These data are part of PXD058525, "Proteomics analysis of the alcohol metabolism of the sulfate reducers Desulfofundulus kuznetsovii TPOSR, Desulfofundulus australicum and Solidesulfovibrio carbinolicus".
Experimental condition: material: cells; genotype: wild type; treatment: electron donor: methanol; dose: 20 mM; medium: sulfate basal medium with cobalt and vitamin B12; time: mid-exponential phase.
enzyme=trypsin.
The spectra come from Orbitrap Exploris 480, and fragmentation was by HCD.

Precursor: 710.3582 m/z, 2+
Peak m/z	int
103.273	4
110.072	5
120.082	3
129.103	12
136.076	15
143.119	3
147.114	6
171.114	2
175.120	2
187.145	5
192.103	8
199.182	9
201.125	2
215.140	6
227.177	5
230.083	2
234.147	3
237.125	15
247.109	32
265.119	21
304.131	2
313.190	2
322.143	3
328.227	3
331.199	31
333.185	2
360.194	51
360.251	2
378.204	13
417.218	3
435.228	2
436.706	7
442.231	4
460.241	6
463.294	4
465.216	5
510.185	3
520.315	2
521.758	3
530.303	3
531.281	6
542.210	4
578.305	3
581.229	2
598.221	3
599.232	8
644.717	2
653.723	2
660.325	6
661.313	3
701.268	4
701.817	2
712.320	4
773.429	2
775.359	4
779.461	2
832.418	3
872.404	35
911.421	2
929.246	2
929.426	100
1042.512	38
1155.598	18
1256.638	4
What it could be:
1. YTLLGPDEAEPSK - almost certain
Modified residues: none; Error: +6.3 ppm; Share of listed intensity explained: 85%; Source protein: Transcription elongation factor GreA (greA, A0A4P6HQN0); Precursor neutral mass: 1418.702 Da; Order taken from the database: none
Assignments: 129.103 y1-H2O, 136.076 imm. Y, 143.119 internal LG-CO, 147.114 y1, 171.114 internal LG, 187.145 internal TL-CO, 199.182 internal LL-CO, 215.140 internal TL, 227.177 internal LL, 234.147 y2, 237.125 a2, 247.109 b2-H2O, 265.119 b2, 313.190 y3-H2O, 328.227 internal TLL, 331.199 y3, 360.194 b3-H2O, 378.204 b3, 436.706 y8²⁺, 442.231 y4-H2O, 460.241 y4, 465.216 y9²⁺, 521.758 y10²⁺, 530.303 b5-H2O, 531.281 y5, 542.210 internal PDEAE, 578.305 y11²⁺, 660.325 y6, 775.359 y7, 872.404 y8, 911.421 y9-H2O, 929.426 y9, 1042.512 y10, 1155.598 y11, 1256.638 y12